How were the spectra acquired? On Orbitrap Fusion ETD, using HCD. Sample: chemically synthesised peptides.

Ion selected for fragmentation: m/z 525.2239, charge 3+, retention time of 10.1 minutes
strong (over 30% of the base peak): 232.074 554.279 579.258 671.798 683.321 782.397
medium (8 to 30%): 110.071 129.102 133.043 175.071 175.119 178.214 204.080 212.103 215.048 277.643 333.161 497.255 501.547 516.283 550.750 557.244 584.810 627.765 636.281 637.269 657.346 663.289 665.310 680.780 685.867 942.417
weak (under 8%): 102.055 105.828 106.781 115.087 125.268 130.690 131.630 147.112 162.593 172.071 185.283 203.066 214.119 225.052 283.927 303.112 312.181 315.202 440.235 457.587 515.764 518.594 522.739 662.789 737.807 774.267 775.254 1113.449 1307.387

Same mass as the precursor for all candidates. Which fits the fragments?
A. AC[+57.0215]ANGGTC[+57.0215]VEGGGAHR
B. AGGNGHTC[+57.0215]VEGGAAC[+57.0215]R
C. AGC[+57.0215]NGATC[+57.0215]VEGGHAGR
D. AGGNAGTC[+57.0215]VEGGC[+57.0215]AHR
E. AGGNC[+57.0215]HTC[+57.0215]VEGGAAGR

Candidate A, AC[+57.0215]ANGGTC[+57.0215]VEGGGAHR. Matched b and y ions stand at 14 for A, 1 for B, 8 for C, 2 for D and 1 for E.

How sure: 99%
Annotated peaks:
175.119: y(1)
312.181: y(2)
440.235: y(4)
497.255: y(5)
554.279: y(6)
277.643: y(6)++
683.321: y(7)
942.417: y(9)
550.750: y(11)++
579.258: y(12)++
636.281: y(13)++
671.798: y(14)++
501.547: y(15)+++
232.074: b(2)
303.112: b(3)
665.310: y(7)-H2O
333.161: y(7)-H2O++
627.765: y(13)-NH3++
662.789: y(14)-H2O++
663.289: y(14)-NH3++
774.267: b(8)-H2O
775.254: b(8)-NH3
204.080: a(2)
172.071: int. NG
102.055: imm. E
110.071: imm. H
133.043: imm. C(cam)